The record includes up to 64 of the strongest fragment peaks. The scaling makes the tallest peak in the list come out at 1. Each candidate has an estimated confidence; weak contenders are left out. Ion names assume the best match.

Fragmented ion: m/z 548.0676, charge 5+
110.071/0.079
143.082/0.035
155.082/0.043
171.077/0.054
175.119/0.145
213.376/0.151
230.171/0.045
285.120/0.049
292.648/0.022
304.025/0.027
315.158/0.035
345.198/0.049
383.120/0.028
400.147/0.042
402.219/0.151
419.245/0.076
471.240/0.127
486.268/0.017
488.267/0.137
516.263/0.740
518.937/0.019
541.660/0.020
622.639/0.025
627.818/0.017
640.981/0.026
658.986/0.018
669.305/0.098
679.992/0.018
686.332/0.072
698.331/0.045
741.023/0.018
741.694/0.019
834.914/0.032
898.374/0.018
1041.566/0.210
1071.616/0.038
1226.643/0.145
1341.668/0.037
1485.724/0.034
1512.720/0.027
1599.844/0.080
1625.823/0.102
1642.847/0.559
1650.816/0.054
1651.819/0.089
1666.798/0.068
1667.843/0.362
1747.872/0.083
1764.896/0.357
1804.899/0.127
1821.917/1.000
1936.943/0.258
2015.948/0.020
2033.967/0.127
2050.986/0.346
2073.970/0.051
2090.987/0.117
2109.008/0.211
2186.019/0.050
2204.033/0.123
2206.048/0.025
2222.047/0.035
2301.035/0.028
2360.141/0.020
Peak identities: 110.071 H immonium, 143.082 int P[Oxidation]G-CO, 155.082 int GP, 171.077 int P[Oxidation]G, 175.119 y1, 230.171 whole tag, 285.120 int GNP[Oxidation], 345.198 b1, 400.147 int P[Oxidation]GND, 402.219 b2, 488.267 a3, 516.263 b3, 518.937 y12+++, 669.305 b5-NH3, 686.332 b5, 698.331 b12++, 741.023 y19+++, 898.374 b7-NH3, 1041.566 y7, 1226.643 y9, 1341.668 y10, 1650.816 y13-NH3, 1651.819 y13-NH3 isotope, 1667.843 y13, 1747.872 y14-NH3, 1764.896 y14, 1804.899 y15-NH3, 1821.917 y15, 1936.943 y16, 2033.967 y17-NH3, 2050.986 y17, 2090.987 y18-NH3, 2204.033 y19-NH3
Peptide candidates:
1. [TMT6plex]-DGNP[Oxidation]GNDGPP[Oxidation]GRDGQP[Oxidation]GH[Oxidation]K[TMT6plex]GER (prob. 0.40)
Precursor neutral mass: 2735.302 Da

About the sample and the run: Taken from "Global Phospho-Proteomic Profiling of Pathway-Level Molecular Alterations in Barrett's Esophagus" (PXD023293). Sample source (organism): Homo sapiens. Digest: trypsin. The instrument was Q Exactive HF-X. Multiply charged fragments may be listed at their singly charged m/z, since the data were charge-deconvoluted.